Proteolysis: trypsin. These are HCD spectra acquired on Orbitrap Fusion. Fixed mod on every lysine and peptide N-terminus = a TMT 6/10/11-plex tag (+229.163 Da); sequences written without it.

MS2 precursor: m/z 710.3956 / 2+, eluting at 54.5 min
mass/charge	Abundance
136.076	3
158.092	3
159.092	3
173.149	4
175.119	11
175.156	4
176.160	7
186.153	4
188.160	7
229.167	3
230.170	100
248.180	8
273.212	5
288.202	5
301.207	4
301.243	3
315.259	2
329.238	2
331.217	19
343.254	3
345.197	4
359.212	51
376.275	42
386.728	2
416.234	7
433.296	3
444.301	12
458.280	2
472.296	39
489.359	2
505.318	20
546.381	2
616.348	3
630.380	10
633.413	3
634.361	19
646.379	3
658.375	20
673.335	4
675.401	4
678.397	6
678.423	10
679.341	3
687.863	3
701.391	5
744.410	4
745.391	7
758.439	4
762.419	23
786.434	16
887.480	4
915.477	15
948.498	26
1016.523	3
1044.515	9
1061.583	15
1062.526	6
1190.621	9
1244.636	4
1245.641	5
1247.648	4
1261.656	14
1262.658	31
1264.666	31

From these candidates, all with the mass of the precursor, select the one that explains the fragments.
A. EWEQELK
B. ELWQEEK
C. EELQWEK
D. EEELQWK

Select B (ELWQEEK). Counting the matched b and y ions gives 5 for A, 12 for B, 6 for C and 4 for D.

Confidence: 99%
Peak labels:
mz,ion
230.17,tag ion
359.21,b1
376.28,y1
472.30,b2
948.50,y5
762.42,y4
658.38,b3
505.32,y2
634.36,y3
331.22,a1
786.43,b4
1061.58,y6
915.48,b5
444.30,a2
630.38,a3
1044.52,b6
745.39,y4-NH3
701.39,precursor-H2O^2+
887.48,a5
744.41,y4-H2O
758.44,a4
1016.52,a6
616.35,y3-H2O
159.09,imm. W